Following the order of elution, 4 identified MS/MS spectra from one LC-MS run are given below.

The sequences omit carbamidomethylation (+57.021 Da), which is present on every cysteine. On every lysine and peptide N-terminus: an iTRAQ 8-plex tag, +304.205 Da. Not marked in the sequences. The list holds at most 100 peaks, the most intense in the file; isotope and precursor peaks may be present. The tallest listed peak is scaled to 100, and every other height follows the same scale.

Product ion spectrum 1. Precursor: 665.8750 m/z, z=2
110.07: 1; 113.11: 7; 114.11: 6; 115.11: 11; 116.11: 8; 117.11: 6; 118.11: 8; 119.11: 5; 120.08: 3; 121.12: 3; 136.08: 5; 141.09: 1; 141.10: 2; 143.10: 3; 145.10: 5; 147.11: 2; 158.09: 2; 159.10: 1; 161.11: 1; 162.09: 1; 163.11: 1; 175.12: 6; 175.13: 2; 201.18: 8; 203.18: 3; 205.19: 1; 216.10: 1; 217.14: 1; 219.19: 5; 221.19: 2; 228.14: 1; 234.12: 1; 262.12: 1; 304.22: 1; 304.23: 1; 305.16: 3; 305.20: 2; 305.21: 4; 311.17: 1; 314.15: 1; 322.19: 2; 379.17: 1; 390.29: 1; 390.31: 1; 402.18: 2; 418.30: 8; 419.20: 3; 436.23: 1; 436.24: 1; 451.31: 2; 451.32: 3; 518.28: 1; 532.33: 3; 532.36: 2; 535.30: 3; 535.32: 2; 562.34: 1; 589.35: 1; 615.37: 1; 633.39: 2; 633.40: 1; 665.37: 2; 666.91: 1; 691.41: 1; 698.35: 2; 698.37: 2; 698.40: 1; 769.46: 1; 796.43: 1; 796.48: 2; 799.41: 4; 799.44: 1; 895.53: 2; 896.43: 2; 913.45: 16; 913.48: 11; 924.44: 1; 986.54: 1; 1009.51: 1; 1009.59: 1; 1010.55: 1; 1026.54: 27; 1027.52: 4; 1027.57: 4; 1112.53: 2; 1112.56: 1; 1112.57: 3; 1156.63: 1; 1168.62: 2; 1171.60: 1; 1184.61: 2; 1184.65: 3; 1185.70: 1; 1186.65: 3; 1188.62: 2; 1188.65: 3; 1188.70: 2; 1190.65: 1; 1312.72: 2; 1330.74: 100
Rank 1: INTYVNFR 99%
Calculated monoisotopic mass: 1329.7348 Da | Mass error: +0.5 ppm | Explained intensity: 58% | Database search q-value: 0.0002 | Precursor neutral mass: 1329.735 Da
Interpreted peaks: 113.11 [reporter ion]; 114.11 [reporter ion]; 115.11 [reporter ion]; 116.11 [reporter ion]; 117.11 [reporter ion]; 118.11 [reporter ion]; 119.11 [reporter ion]; 121.12 [reporter ion]; 136.08 [imm. Y]; 158.09 [y1-NH3]; 175.12 [y1]; 305.16 [y2-NH3]; 305.21 [intact tag]; 322.19 [y2]; 390.31 [a1]; 418.30 [b1]; 419.20 [y3-NH3]; 436.23 [y3]; 518.28 [y4-NH3]; 532.33 [b2]; 535.30 [y4]; 615.37 [b3-H2O]; 633.39 [b3]; 698.35 [y5]; 799.41 [y6]; 895.53 [b5]; 896.43 [y7-NH3]; 913.45 [y7]; 1156.63 [b7]; 1330.74 [p]

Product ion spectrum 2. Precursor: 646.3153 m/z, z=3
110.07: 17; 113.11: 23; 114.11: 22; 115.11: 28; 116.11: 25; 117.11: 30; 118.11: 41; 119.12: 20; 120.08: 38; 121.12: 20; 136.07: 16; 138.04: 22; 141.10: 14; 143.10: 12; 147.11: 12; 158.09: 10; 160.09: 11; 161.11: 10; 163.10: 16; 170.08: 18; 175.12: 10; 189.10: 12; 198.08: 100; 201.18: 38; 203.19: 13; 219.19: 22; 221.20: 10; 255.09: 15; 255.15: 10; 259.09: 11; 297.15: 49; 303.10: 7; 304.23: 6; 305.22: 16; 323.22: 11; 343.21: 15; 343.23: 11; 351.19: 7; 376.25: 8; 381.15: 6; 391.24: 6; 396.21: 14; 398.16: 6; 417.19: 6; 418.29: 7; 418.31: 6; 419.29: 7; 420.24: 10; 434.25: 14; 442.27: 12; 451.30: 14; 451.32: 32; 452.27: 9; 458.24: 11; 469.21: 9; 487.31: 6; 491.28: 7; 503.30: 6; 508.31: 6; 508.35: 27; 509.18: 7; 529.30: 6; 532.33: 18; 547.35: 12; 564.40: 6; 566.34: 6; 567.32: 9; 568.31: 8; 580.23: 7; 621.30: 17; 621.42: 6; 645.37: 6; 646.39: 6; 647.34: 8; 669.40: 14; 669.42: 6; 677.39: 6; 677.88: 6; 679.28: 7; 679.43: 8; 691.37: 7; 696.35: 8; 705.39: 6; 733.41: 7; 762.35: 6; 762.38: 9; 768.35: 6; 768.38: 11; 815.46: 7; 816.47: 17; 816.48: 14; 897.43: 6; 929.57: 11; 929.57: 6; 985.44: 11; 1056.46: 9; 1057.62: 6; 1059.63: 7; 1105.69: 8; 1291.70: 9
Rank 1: FDESSDALFYDAPR 90%
Calculated monoisotopic mass: 1935.9157 Da | Mass error: +4.3 ppm | Explained intensity: 24% | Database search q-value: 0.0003 | Precursor neutral mass: 1935.924 Da
Interpreted peaks: 113.11 [reporter ion]; 114.11 [reporter ion]; 115.11 [reporter ion]; 116.11 [reporter ion]; 117.11 [reporter ion]; 118.11 [reporter ion]; 119.12 [reporter ion]; 136.07 [imm. Y]; 158.09 [y1-NH3]; 175.12 [y1]; 343.21 [y3]; 452.27 [b1]; 458.24 [y4]; 621.30 [y5]; 696.35 [b3]; 768.38 [y6]; 985.44 [b6]; 1056.46 [b7]

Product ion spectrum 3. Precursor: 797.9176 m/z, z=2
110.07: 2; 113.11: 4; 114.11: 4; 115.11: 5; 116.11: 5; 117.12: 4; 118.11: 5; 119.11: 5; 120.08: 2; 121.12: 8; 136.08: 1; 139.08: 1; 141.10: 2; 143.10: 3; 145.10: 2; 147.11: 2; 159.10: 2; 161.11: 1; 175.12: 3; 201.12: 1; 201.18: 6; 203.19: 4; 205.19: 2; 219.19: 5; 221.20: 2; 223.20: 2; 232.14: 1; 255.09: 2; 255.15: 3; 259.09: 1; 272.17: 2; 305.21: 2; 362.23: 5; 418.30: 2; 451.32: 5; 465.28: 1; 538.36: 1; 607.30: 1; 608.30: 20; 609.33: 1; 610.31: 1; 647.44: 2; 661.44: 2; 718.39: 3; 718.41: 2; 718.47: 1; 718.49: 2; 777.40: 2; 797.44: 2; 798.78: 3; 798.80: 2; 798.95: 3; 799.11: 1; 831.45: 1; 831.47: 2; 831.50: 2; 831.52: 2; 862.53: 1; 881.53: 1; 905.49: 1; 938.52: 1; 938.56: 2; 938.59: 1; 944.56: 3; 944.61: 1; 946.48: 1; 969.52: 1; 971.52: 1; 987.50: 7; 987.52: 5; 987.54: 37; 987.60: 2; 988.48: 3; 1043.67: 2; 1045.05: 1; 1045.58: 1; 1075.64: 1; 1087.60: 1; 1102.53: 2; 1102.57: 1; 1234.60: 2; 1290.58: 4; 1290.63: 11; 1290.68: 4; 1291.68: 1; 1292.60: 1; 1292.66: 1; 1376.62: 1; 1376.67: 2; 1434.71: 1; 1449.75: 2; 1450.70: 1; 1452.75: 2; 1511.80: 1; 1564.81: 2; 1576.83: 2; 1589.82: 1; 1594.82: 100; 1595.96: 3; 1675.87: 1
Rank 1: GMDPLSSIMSPR 90%
Calculated monoisotopic mass: 1593.8162 Da | Mass error: +2.8 ppm | Explained intensity: 22% | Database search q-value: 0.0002 | Precursor neutral mass: 1593.821 Da
Interpreted peaks: 113.11 [reporter ion]; 114.11 [reporter ion]; 115.11 [reporter ion]; 116.11 [reporter ion]; 117.12 [reporter ion]; 118.11 [reporter ion]; 119.11 [reporter ion]; 121.12 [reporter ion]; 175.12 [y1]; 255.15 [y2-NH3]; 272.17 [y2]; 362.23 [b1]; 465.28 [a2]; 608.30 [b3]; 777.40 [y7]; 905.49 [b6]; 969.52 [y9-H2O]; 987.52 [y9]; 1087.60 [b8-H2O]; 1102.57 [y10]

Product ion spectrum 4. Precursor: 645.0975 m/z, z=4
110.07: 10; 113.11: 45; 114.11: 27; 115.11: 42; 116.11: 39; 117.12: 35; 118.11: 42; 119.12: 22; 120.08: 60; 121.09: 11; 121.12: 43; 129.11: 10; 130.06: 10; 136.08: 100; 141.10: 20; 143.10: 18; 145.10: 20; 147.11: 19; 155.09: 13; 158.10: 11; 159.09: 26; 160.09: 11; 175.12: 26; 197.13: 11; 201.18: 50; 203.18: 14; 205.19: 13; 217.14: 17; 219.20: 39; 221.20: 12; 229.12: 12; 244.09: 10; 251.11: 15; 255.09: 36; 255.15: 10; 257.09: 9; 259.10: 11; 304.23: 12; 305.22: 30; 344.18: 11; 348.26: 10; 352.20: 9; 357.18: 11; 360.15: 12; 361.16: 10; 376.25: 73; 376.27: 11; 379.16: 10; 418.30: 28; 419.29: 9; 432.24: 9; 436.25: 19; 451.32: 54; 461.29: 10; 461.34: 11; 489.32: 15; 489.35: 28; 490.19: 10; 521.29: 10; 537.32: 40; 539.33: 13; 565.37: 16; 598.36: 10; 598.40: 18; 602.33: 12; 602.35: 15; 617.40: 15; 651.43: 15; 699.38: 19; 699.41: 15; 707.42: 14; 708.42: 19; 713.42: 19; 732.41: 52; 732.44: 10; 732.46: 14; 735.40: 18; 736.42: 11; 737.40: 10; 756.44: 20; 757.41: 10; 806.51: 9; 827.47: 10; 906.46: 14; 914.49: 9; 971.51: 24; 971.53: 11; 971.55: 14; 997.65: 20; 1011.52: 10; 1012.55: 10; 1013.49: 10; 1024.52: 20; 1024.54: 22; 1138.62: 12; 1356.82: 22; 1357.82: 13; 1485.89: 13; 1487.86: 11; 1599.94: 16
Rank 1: ALQDYELLDQIGSAGPGLAWR 99%
Calculated monoisotopic mass: 2576.3542 Da | Mass error: +2.6 ppm | Explained intensity: 36% | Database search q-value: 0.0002 | Precursor neutral mass: 2576.361 Da
Interpreted peaks: 113.11 [reporter ion]; 114.11 [reporter ion]; 115.11 [reporter ion]; 116.11 [reporter ion]; 117.12 [reporter ion]; 118.11 [reporter ion]; 119.12 [reporter ion]; 136.08 [imm. Y]; 159.09 [imm. W]; 175.12 [y1]; 305.22 [intact tag]; 344.18 [y2-NH3]; 348.26 [a1]; 376.25 [b1]; 432.24 [y3]; 461.34 [a2]; 602.33 [y5]; 617.40 [b3]; 699.38 [y6]; 732.41 [b4]; 827.47 [y8]; 914.49 [y9]; 971.51 [y10]; 1024.52 [b6]

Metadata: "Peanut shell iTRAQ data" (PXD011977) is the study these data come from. Organism(s): Arachis hypogaea. Sample conditions: run type: fraction series; material: shell; extract: high-pH reversed-phase peptide fraction; itraq channels: mixed treatment conditions. The enzyme used for digestion was trypsin. Spectrometer: TripleTOF 5600.